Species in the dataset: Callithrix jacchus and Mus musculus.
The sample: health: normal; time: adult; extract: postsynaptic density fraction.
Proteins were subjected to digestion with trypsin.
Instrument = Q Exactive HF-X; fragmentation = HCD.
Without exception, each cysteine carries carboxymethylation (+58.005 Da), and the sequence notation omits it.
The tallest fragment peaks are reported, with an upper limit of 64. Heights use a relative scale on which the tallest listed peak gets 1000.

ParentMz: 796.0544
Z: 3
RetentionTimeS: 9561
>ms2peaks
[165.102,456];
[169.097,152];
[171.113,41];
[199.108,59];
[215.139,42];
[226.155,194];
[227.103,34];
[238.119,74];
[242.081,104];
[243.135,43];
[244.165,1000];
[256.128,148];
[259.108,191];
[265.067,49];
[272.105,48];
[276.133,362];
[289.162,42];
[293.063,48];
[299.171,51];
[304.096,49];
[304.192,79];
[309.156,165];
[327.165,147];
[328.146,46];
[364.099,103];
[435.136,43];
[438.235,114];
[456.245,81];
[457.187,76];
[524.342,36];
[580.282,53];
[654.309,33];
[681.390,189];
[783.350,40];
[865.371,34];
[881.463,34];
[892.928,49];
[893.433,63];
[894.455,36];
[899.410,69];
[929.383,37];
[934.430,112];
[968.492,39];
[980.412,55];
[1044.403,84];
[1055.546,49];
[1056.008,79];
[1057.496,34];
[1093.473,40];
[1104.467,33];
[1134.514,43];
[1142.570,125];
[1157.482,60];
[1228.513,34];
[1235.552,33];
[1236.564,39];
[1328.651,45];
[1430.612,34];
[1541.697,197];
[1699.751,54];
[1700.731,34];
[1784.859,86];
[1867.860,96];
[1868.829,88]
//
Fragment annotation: 226.155 is y2-H2O, 238.119 is PAS-H2O internal, 244.165 is y2, 256.128 is PAS internal, 259.108 is b2-NH3, 276.133 is b2, 327.165 is PASA internal, 438.235 is y4-H2O, 456.245 is y4, 681.390 is y6, 881.463 is y8, 892.928 is y17^2+, 893.433 is y17^2+ isotope, 968.492 is y9, 1055.546 is y10, 1056.008 is y21^2+, 1142.570 is y11, 1328.651 is y13, 1784.859 is y17
Top candidate: FQPASAPTEESVSSSAEPKPDPK (prob. 90%)
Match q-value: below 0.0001
From protein: Cytoskeleton-associated protein 5 (CKAP5, U3FU80)
Protein's organism: Callithrix jacchus
Order taken from the database: F1-Q2, P3-A6, P7-E10, S11-V12, A16-E17, P18-K19, P20-D21, P22-K23